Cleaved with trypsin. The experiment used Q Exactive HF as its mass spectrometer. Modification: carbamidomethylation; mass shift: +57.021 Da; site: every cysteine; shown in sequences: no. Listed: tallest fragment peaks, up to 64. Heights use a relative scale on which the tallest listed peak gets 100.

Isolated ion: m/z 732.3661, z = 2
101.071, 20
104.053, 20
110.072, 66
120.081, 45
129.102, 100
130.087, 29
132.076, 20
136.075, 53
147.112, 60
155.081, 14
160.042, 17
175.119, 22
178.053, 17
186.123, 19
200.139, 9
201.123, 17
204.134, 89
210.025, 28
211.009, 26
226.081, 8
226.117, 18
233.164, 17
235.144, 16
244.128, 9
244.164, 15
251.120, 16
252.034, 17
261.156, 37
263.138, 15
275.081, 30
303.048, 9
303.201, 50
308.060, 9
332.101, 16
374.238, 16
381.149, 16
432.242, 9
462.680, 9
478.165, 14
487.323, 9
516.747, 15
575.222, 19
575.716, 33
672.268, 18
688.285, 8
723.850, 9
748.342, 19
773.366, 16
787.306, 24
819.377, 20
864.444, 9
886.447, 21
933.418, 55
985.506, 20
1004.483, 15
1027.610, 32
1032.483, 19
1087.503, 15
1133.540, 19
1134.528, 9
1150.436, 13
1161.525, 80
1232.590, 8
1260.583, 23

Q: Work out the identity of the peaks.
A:
147.112  y1+ +K
204.134  y2+ +G
303.201  y3+ +V
432.242  y4+ +E
748.342  b5+
819.377  b6+ +A
933.418  b7+ +N
1032.483  b8+ +V
516.747  b8++
1161.525  b9+ +E
1260.583  b10+ +V
129.102  y1-H2O+
130.087  y1-NH3+
186.123  y2-H2O+
1133.540  a9+
723.850  precursor-NH3++
120.081  imm. F

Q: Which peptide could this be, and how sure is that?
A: REEFWANVEVGK
Probability correct: 0.99

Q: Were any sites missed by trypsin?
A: Total missed: 1 (after R1).

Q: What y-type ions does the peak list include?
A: y1, y2, y3 and y4.

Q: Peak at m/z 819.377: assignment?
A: Ion: b6+. m/z: 819.377. Corresponds to the first 6 residues (REEFWA), charge 1+.

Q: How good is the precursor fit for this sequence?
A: Referenced to the computed m/z of 732.3675, the error is -1.9 ppm.